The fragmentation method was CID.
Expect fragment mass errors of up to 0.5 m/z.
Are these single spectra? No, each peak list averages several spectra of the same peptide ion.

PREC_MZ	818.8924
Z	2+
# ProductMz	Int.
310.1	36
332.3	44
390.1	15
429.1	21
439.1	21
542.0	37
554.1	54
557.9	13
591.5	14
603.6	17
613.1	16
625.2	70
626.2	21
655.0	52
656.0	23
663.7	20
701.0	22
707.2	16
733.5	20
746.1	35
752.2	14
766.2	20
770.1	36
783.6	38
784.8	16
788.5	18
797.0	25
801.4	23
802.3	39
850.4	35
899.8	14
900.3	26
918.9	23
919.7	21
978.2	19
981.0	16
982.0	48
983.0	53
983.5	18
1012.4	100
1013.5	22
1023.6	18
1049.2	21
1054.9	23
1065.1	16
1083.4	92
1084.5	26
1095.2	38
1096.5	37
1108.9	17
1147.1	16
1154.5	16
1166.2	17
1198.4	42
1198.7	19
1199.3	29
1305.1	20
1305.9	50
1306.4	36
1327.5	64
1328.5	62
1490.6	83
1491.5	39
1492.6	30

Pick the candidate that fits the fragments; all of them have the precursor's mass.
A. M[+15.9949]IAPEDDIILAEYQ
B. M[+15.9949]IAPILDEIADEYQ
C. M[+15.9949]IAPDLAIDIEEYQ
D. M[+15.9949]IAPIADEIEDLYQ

B, sequence M[+15.9949]IAPILDEIADEYQ.

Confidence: 0.99
Annotation: 310.1 y2; 429.1 b4; 439.1 y3; 542.0 b5; 554.1 y4; 625.2 y5; 626.2 y5 isotope; 655.0 b6; 656.0 b6 isotope; 752.2 b7-H2O; 770.1 b7; 982.0 y8; 1012.4 b9; 1013.5 b9 isotope; 1083.4 b10; 1084.5 b10 isotope; 1095.2 y9; 1198.4 b11; 1327.5 b12; 1328.5 b12 isotope; 1490.6 b13; 1491.5 b13 isotope